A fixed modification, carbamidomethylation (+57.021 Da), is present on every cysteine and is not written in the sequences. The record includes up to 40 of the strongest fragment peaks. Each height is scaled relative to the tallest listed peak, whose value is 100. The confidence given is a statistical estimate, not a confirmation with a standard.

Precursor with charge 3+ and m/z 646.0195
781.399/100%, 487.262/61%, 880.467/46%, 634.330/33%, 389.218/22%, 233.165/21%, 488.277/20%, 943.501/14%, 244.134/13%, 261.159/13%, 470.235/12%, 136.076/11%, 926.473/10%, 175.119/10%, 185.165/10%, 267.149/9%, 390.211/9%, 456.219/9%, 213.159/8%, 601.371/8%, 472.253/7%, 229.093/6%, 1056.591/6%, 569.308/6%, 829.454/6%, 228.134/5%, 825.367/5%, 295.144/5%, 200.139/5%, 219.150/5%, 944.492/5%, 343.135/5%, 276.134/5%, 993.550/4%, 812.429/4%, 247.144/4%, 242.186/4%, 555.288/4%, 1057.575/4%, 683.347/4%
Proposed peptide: LFQVLNNNLVFFPSQR, secure, 99%
Modified residues: none; Calculated mass: 1935.0367 Da; Precursor mass error: +0.0 ppm; Share of listed intensity explained: 87%; Bond coverage: 11 of 15; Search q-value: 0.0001; From protein: UDP-glucuronosyltransferase (PSYICH_LOCUS3482, A0A9P0G8Q3); Order taken from the database: L1-F2, V4-L5, S14-Q15
Peak annotations:
781.399 y6
487.262 y4
880.467 y7
634.330 y5
389.218 b3
233.165 a2
943.501 b8
244.134 y4++
261.159 b2
470.235 y4-NH3
926.473 b8-NH3
175.119 y1
185.165 int(VL-CO)
267.149 int(FF-CO)
390.211 y3
456.219 int(LNNN)
213.159 int(VL)
601.371 b5
229.093 int(NN)
1056.591 b9
829.454 b7
228.134 int(QV)
295.144 int(FF)
200.139 int(QV-CO)
219.150 int(VF-CO)
343.135 int(NNN)
276.134 int(FQ)
993.550 y8
812.429 b7-NH3
247.144 int(VF)

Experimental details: Sample species: Psylliodes chrysocephalus. Sample conditions: material: whole body, adult females (pool of 4). Proteolysis: trypsin. MS/MS on Q Exactive, fragmentation by HCD.